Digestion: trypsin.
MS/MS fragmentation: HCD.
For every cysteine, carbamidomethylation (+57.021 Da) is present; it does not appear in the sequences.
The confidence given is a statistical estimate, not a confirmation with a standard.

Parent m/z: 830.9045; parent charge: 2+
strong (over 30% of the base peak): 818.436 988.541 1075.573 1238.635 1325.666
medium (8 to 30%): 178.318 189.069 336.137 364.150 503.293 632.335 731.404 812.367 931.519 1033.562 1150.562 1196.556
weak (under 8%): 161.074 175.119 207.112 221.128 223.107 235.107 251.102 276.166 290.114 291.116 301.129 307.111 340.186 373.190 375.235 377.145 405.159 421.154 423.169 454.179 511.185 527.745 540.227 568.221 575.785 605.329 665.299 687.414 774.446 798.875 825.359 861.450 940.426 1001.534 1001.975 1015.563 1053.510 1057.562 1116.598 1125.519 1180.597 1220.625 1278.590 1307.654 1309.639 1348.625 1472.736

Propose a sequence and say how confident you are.
GMFSYSGLSVEQVTR (confidence 99%)

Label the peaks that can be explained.
mz,ion
1075.573,y10
988.541,y9
818.436,y7
1238.635,y11
1325.666,y12
931.519,y8
632.335,y5
731.404,y6
189.069,b2
503.293,y4
336.137,b3
405.159,b4-H2O
1472.736,y13
175.119,y1
161.074,a2
276.166,y2
423.169,b4
235.107,int(FS)
1057.562,y10-H2O
375.235,y3
207.112,int(FS-CO)
1220.625,y11-H2O
1307.654,y12-H2O
568.221,b5-H2O
251.102,int(SY)
223.107,int(SY-CO)
825.359,b8-H2O
Further peaks fit a co-eluting peptide: TFDM(ox)PLQFNNFRD, charge 2, m/z 830.88; its peaks: b3 364.150, b4 511.185, y5 665.299, y6 812.367, y7 940.426, y8 1053.510, y9 1150.562